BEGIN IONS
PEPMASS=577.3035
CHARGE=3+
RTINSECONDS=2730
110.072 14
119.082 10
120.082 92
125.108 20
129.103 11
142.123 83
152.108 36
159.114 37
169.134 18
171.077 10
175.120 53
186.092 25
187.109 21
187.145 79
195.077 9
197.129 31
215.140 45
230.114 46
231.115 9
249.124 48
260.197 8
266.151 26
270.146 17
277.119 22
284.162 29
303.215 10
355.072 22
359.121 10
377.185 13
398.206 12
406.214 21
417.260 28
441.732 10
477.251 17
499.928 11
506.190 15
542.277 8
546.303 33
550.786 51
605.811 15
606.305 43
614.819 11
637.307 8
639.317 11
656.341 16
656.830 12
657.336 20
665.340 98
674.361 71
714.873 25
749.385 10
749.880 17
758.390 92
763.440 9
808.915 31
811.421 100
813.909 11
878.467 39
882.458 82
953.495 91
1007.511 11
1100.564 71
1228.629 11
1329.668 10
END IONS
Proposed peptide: LTSVTQFAAHQENKR - near certain
Formula: C74H120N24O24; Error: -1.2 ppm; Matched intensity: 73%; Cleavages seen: 14 of 14; Organism: Homo sapiens; Observed mass: 1728.889 Da
Peak labels: 110.072 is immonium H, 120.082 is immonium F, 159.114 is int. SV-CO, 175.120 is y1, 187.109 is int. SV, 187.145 is a2, 197.129 is b2-H2O, 215.140 is b2, 230.114 is int. TQ, 284.162 is b3-H2O, 303.215 is y2, 377.185 is int. TQF, 406.214 is y6++, 417.260 is y3, 441.732 is y7++, 477.251 is y8++, 542.277 is y9-NH3++, 546.303 is y4, 550.786 is y9++, 605.811 is y10-H2O++, 606.305 is y10-NH3++, 614.819 is y10++, 656.830 is y11-NH3++, 657.336 is b12++, 665.340 is y11++, 674.361 is y5, 714.873 is y12++, 749.385 is y13-H2O++, 749.880 is y13-NH3++, 758.390 is y13++, 808.915 is y14++, 811.421 is y6, 882.458 is y7, 953.495 is y8, 1100.564 is y9, 1228.629 is y10, 1329.668 is y11

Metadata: The sample material stems from Homo sapiens. Fragmentation method: HCD.